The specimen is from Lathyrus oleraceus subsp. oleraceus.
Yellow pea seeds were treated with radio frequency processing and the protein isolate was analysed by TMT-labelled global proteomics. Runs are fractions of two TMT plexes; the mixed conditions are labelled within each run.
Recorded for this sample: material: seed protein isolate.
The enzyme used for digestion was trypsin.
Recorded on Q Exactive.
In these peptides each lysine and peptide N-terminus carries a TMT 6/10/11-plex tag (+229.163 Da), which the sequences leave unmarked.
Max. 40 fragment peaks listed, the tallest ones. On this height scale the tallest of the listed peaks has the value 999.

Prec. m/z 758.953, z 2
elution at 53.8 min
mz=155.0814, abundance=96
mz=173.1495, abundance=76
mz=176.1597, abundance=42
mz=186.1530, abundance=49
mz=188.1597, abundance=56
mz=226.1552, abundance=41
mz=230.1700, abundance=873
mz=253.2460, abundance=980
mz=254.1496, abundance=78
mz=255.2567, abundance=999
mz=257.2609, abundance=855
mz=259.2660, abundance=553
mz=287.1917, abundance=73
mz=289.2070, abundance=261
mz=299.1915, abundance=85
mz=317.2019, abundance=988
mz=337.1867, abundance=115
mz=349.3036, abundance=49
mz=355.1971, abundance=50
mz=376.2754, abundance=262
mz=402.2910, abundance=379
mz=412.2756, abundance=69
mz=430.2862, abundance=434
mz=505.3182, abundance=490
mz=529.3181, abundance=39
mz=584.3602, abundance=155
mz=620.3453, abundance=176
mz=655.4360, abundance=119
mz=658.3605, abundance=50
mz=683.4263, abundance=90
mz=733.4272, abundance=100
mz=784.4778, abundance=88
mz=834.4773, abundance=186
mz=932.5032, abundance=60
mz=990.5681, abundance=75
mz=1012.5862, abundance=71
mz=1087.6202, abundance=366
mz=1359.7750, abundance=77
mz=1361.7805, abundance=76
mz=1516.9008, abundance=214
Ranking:
1) SLPGVTIDEK - very high
PTMs: only the fixed ones; Chemical formula: C62[13C]8H119N13[15N]2O21; Intensity explained: 57%; Source protein: Dihydrolipoyl dehydrogenase, mitochondrial (LPD, P31023); Residues: 184-193; Protein's organism: Pisum sativum; Measured neutral mass: 1515.891 Da
Annotation: 317.2019 b1+; 230.1700 cleaved tag; 505.3182 y2+; 430.2862 b2+; 402.2910 a2+; 1087.6202 y8+; 376.2754 y1+; 289.2070 a1+; 1516.9008 precursor+; 834.4773 y5+; 620.3453 y3+; 584.3602 b4+; 655.4360 a5+; 733.4272 y4+; 155.0814 internal PG; 683.4263 b5+; 784.4778 b6+; 254.1496 internal PGV; 990.5681 y7+; 1012.5862 b8+; 412.2756 b2-H2O+; 355.1971 internal PGVT